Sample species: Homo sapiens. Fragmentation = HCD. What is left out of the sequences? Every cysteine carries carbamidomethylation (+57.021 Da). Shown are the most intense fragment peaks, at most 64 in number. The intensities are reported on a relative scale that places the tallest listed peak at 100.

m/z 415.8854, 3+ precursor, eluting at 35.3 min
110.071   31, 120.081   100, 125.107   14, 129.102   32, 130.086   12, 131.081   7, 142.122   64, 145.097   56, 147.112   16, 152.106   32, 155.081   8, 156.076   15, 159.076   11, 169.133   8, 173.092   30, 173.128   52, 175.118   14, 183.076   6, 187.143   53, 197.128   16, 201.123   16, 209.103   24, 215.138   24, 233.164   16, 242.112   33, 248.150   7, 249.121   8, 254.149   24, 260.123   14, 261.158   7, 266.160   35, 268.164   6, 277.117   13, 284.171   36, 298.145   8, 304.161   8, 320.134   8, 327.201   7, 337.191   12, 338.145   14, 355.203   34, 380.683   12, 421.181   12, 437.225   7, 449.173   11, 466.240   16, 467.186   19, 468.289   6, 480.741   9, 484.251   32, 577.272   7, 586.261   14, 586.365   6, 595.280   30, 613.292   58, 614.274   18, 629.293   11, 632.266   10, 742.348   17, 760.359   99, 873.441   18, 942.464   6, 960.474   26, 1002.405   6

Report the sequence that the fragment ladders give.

Precursor at m/z 415.8854 and 3+, hence neutral mass 1244.634 Da.

y series, C-terminal residue first, counted from water plus a proton (19.018):
y1 147.112: +128.094 = K
y2 284.171: +137.059 = H
y3 355.203: +71.032 = A
y4 484.251: +129.048 = E
y5 613.292: +129.041 = E
y6 760.359: +147.067 = F
y7 873.441: +113.082 = L/I
y8 960.474: +87.033 = S
Remainder from the last y ion to MH+: 285.17 = possibly V + W

Combined: [285.17]SLFEEAHK. These steps give only the mass of each gap. I and L are not distinguished.

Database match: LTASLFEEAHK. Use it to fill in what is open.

285.17 = LTA (calculated 285.169)
Whole peptide: calculated 1244.640 Da, measured 1244.634.

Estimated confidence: almost certain
Matched peaks: {"147.112": "y1", "284.171": "y2", "355.203": "y3", "484.251": "y4", "613.292": "y5", "760.359": "y6", "380.683": "y6(2+)", "873.441": "y7", "437.225": "y7(2+)", "960.474": "y8", "480.741": "y8(2+)", "215.138": "b2", "129.102": "y1-H2O", "130.086": "y1-NH3", "266.160": "y2-H2O", "466.240": "y4-H2O", "595.280": "y5-H2O", "298.145": "y5-H2O(2+)", "742.348": "y6-H2O", "942.464": "y8-H2O", "197.128": "b2-H2O", "268.164": "b3-H2O", "187.143": "a2", "131.081": "internal AS-CO", "145.097": "internal TA-CO", "155.081": "internal TA-H2O", "159.076": "internal AS", "173.092": "internal TA", "173.128": "internal SL-CO", "201.123": "internal SL", "209.103": "internal AH", "233.164": "internal LF-CO", "242.112": "internal TAS-H2O", "249.121": "internal FE-CO", "260.123": "internal TAS", "261.158": "internal LF", "277.117": "internal FE", "320.134": "internal EAH-H2O", "338.145": "internal EAH", "467.186": "internal EEAH", "110.071": "immonium H", "120.081": "immonium F"}